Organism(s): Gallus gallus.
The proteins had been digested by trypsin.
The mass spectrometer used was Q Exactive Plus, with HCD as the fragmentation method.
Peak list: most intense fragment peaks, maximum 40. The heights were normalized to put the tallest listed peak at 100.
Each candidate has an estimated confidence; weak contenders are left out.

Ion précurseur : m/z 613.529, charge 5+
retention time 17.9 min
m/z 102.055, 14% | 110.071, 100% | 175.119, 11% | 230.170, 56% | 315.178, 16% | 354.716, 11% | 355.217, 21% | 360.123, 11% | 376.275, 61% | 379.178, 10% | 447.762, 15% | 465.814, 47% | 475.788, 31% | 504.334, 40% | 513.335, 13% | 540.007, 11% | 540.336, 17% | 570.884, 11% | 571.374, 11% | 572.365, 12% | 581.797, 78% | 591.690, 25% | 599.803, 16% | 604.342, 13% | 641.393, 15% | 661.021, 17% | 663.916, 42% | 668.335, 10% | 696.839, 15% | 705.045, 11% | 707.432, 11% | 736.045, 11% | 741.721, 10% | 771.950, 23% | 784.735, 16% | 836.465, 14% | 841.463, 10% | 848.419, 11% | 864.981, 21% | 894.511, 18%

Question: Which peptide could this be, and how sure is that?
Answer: (+229.16)-MLVK(+229.16)PLADSEEGHDNQEAHQK(+229.16), high

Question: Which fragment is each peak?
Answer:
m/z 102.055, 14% immonium E | 110.071, 100% immonium H | 175.119, 11% ? | 230.170, 56% tag ion | 315.178, 16% ? | 354.716, 11% ? | 355.217, 21% ? | 360.123, 11% ? | 376.275, 61% y1 | 379.178, 10% ? | 447.762, 15% ? | 465.814, 47% b4++ | 475.788, 31% ? | 504.334, 40% y2 | 513.335, 13% ? | 540.007, 11% ? | 540.336, 17% ? | 570.884, 11% b6++ | 571.374, 11% ? | 572.365, 12% ? | 581.797, 78% ? | 591.690, 25% ? | 599.803, 16% y8++ | 604.342, 13% ? | 641.393, 15% y3 | 661.021, 17% b14+++ | 663.916, 42% b8++ | 668.335, 10% y9++ | 696.839, 15% y10++ | 705.045, 11% ? | 707.432, 11% b9++ | 736.045, 11% ? | 741.721, 10% b16+++ | 771.950, 23% b10++ | 784.735, 16% b17+++ | 836.465, 14% b11++ | 841.463, 10% y5 | 848.419, 11% ? | 864.981, 21% b12++ | 894.511, 18% ?

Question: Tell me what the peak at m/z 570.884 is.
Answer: That peak, m/z 570.884, is b6++: the first 6 residues (MLVKPL), charge 2+.

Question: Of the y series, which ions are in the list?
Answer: y1, y2, y3, y5, y8, y9 and y10.